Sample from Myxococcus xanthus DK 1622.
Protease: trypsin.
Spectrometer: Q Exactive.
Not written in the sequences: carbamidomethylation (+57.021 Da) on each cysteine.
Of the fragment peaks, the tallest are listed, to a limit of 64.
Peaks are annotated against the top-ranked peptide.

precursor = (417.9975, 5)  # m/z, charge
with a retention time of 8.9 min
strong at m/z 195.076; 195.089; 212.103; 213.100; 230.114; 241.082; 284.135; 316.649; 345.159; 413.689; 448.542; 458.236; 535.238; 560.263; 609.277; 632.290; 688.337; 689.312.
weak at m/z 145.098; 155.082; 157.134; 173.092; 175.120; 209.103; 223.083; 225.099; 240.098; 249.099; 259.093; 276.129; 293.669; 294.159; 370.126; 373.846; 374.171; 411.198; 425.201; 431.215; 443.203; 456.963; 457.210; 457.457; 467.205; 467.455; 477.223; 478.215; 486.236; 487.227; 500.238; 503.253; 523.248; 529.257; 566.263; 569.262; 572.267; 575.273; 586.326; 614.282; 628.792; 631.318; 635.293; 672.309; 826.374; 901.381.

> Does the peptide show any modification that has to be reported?
No.

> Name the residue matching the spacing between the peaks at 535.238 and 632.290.
Difference 97.052, in line with proline (P) (residue mass 97.053).

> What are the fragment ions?
213.100 [y2 +HG], 284.135 [y3 +A], 478.215 [y5 +GH], 535.238 [y6 +G], 632.290 [y7 +P], 316.649 [y7^2], 689.312 [y8 +G], 345.159 [y8^2], 826.374 [y9 +H], 413.689 [y9^2], 276.129 [y9^3], 560.263 [y12^2 +GHV], 373.846 [y12^3], 628.792 [y13^2 +H], 672.309 [y14^2 +S], 448.542 [y14^3], 486.236 [y15^3 +L], 572.267 [y17^3 +EE], 195.089 [y2-H2O], 145.098 [internal AT-CO], 155.082 [internal GP], 173.092 [internal AT], 209.103 [internal HA], 212.103 [internal GPG], 225.099 [internal SH], 230.114 [internal TQ], 241.082 [internal EE-H2O], 259.093 [internal EE], 431.215 [internal HGHV], 500.238 [internal QEEL]

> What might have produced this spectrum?
AATQEELSHGHVHGPGGHAHG [0.99]

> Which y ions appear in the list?
y2, y3, y5, y6, y7, y8, y9, y12, y13, y14, y15 and y17.

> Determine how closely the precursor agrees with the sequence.
Calc. m/z 417.9978, error -0.7 ppm.

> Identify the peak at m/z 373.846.
You are looking at y12^3 at m/z 373.846, which corresponds to the last 12 residues (GHVHGPGGHAHG), charge 3+.